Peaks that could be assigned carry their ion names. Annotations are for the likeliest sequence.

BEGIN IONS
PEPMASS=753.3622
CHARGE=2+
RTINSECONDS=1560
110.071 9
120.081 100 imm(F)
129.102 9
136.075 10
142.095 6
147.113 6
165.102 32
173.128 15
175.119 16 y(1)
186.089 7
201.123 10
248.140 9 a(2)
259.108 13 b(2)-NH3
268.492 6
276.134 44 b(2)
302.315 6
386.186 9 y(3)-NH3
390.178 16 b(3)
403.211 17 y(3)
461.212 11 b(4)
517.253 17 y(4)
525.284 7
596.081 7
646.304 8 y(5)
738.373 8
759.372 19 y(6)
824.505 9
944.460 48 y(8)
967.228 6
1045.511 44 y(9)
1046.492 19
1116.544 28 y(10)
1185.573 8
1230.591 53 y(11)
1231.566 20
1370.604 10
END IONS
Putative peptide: FQNATGQLENPMR
Posterior probability: 0.99
Elemental formula: C63H100N20O21S | Bonds covered: 9 of 12 | Protein match: Large ribosomal subunit protein uL29 (rpmC, E6MHL8) | Organism: Pseudoramibacter alactolyticus | Observed mass: 1504.710 Da

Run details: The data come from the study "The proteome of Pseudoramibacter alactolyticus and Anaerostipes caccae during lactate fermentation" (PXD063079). Species in the dataset: Anaerostipes caccae and Pseudoramibacter alactolyticus. Sample conditions: material: cells; time: mid-exponential phase. Digestion protease: trypsin. Acquisition: HCD on Q Exactive.